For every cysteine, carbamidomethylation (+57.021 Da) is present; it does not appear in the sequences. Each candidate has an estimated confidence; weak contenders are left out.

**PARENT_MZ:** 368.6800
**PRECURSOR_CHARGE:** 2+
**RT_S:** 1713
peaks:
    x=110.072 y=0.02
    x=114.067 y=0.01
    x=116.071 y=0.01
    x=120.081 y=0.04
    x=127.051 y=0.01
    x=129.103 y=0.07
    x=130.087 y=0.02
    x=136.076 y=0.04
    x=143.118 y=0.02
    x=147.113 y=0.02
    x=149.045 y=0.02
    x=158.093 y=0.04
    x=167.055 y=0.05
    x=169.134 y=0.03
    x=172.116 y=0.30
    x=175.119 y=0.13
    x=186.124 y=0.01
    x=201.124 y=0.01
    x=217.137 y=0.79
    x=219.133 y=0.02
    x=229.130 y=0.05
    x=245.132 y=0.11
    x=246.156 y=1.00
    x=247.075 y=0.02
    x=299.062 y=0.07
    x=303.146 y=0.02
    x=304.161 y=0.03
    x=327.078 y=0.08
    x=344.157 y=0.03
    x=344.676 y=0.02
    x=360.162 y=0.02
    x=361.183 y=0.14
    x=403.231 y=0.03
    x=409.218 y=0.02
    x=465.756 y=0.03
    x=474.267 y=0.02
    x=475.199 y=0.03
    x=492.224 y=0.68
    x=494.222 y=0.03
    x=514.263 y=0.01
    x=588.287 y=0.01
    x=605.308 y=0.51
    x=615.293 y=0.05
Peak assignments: y1-NH3 = 158.09 | y1 = 175.12 | a2 = 217.14 | y2-NH3 = 229.13 | b2 = 245.13 | y2 = 246.16 | internal-MN[Deamidated] = 247.08 | y3-NH3 = 344.16 | prec-NH3²⁺ = 360.16 | y3 = 361.18 | y4-NH3 = 475.20 | y4 = 492.22 | y5-NH3 = 588.29 | y5 = 605.31
Shortlist:
* MLMN[Deamidated]AR: highly likely
Mods: deamidation on N4
Molecular formula: C29H53N9O9S2
Calculated monoisotopic mass: 735.3408 Da
Error: +6.3 ppm
Share of listed intensity explained: 76%
Stretches of unproven order: none

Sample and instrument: The sample was taken from Homo sapiens. The peptide ions were fragmented by HCD.